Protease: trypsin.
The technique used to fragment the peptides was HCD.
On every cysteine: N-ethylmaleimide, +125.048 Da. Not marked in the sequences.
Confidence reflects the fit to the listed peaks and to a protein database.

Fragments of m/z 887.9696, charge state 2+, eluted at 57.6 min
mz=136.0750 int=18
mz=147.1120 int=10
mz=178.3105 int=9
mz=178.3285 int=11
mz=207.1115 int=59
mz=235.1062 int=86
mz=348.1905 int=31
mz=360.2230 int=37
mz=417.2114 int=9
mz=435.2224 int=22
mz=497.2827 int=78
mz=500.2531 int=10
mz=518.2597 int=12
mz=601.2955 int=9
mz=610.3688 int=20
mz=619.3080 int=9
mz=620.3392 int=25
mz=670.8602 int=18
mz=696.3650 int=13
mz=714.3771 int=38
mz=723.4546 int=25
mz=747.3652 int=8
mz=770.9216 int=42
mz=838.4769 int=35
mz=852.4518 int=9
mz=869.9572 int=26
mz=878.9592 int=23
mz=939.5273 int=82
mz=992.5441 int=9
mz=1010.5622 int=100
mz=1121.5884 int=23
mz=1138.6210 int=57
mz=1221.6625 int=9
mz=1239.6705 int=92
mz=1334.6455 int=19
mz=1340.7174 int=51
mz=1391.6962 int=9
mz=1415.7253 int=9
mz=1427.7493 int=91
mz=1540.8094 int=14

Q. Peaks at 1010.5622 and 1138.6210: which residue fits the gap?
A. A difference of 128.0588 is observed; it matches glutamine (Q), residue mass 128.0586.

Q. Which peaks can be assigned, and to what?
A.
* 147.1120 = y1
* 360.2230 = y4
* 497.2827 = y5
* 610.3688 = y6
* 723.4546 = y7
* 838.4769 = y8
* 939.5273 = y9
* 1010.5622 = y10
* 1138.6210 = y11
* 1239.6705 = y12
* 620.3392 = y12 2+
* 1340.7174 = y13
* 670.8602 = y13 2+
* 1427.7493 = y14
* 714.3771 = y14 2+
* 770.9216 = y15 2+
* 852.4518 = y16 2+
* 235.1062 = b2
* 348.1905 = b3
* 435.2224 = b4
* 1415.7253 = b13
* 992.5441 = y10-H2O
* 1121.5884 = y11-NH3
* 1221.6625 = y12-H2O
* 417.2114 = b4-H2O
* 518.2597 = b5-H2O
* 619.3080 = b6-H2O
* 747.3652 = b7-H2O
* 207.1115 = a2
* 878.9592 = parent-H2O 2+
* 136.0750 = imm. Y

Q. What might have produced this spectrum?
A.
#1 AYLSTTQATDLIHGGVK	0.99

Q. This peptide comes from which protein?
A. FGENESH: predicted gene_3.98 protein (FGENESH: predicted gene_3.98, A0A0K3CF28, Rhodotorula toruloides), residues 948 to 964 (not unique: other genes encoding it, 3).

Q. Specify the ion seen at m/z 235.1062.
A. Peak m/z 235.1062 -> b2: the first 2 residues (AY), charge 1+.